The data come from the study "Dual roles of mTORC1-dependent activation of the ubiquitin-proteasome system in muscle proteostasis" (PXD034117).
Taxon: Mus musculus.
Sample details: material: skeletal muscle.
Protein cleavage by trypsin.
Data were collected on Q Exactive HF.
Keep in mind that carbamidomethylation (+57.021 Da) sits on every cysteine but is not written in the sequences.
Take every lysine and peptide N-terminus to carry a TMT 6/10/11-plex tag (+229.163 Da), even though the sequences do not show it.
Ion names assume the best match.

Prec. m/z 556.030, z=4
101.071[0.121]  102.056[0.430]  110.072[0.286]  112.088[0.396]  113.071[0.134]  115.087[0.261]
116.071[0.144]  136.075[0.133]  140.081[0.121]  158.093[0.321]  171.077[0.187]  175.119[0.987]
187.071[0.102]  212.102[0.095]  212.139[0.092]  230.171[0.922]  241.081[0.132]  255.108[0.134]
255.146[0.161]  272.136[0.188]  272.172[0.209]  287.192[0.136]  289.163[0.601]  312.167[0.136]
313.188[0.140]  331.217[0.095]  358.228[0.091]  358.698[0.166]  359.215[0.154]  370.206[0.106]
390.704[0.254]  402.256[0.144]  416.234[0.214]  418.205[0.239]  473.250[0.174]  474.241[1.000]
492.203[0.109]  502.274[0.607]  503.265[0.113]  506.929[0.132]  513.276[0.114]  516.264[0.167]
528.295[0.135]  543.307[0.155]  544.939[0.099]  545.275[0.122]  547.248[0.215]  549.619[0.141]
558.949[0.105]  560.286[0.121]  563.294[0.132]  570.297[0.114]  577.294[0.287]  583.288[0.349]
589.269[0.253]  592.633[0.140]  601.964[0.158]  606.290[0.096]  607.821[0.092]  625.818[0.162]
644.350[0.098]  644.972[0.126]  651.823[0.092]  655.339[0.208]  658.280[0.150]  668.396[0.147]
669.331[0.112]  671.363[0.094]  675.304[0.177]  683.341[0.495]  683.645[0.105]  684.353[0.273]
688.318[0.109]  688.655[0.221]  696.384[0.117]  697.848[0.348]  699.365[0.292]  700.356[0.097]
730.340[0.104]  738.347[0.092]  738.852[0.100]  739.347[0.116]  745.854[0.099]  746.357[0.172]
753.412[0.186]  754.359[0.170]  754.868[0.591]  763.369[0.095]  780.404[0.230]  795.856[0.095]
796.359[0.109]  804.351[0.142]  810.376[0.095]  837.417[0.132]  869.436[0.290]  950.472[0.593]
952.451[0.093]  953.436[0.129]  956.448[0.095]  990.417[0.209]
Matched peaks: 175.12 y1 +R, 289.16 y2 +N, 418.21 y3 +E, 547.25 y4 +E, 675.30 y5 +Q, 804.35 y6 +E, 990.42 y8 +GE, 544.94 y11³⁺ +RKE, 583.29 y12³⁺ +D, 359.22 b1 +E, 474.24 b2 +D, 589.27 b3 +D, 473.25 b8³⁺, 516.26 b9³⁺ +E, 558.95 b10³⁺ +Q, 601.96 b11³⁺ +E, 158.09 y1-NH3, 272.14 y2-NH3, 658.28 y5-NH3, 543.31 b5-NH3²⁺, 607.82 b6-NH3²⁺, 331.22 a1, 101.07 imm(Q), 102.06 imm(E), 112.09 imm(R-NH3), 230.17 cleaved tag, 545.28 y11³⁺ M+1
Best hit: EDDRKEGEEQEENR (fairly high)
Calculated monoisotopic mass: 2220.0660 Da
Explained intensity: 39%
Source protein: DNA (cytosine-5)-methyltransferase 3A (Dnmt3a, O88508)
Location: 17-30
Organism: Mus musculus
Observed mass: 2220.091 Da